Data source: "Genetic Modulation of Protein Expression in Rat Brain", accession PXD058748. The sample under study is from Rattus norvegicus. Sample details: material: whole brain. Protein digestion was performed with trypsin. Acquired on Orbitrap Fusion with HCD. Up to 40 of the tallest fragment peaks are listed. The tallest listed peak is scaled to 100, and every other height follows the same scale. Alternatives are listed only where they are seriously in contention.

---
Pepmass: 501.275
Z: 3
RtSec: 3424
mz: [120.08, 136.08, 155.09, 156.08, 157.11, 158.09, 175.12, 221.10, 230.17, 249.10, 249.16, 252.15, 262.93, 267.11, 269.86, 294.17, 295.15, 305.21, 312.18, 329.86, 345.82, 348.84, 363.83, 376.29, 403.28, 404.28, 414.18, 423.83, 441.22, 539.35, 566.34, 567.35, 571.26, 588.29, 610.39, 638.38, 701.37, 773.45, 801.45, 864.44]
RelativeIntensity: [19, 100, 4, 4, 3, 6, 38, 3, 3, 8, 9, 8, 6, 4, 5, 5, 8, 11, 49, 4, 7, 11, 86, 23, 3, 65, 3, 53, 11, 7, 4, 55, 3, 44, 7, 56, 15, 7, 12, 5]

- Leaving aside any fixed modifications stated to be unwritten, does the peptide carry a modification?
  Affirmative: a TMTpro tag on the N-terminus.

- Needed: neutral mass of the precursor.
  Subtract 1.00728 from the m/z and multiply the result by 3: 1500.803 Da.

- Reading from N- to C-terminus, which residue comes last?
  The residue is arginine (R).

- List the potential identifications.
  1. (tmtpro)-VYAYIFEHR [0.99]

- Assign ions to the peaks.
  120.08: F immonium, 136.08: Y immonium, 157.11: y1-H2O, 158.09: y1-NH3, 175.12: y1, 249.10: int(EH-H2O), 267.11: int(EH), 294.17: y2-H2O, 295.15: y2-NH3, 305.21: intact tag, 312.18: y2, 376.29: a1, 404.28: b1, 414.18: int(FEH), 441.22: y3, 539.35: a2, 567.35: b2, 571.26: y4-NH3, 588.29: y4, 610.39: a3, 638.38: b3, 701.37: y5, 773.45: a4, 801.45: b4, 864.44: y6

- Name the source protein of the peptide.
  Acetylcholinesterase (Ache, P37136), residues 456 to 464.

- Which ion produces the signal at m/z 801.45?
  At m/z 801.45 the ion is b4, which denotes the first 4 residues (VYAY), charge 1+.

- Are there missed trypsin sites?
  The peptide contains none.

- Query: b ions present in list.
  b1, b2, b3 and b4.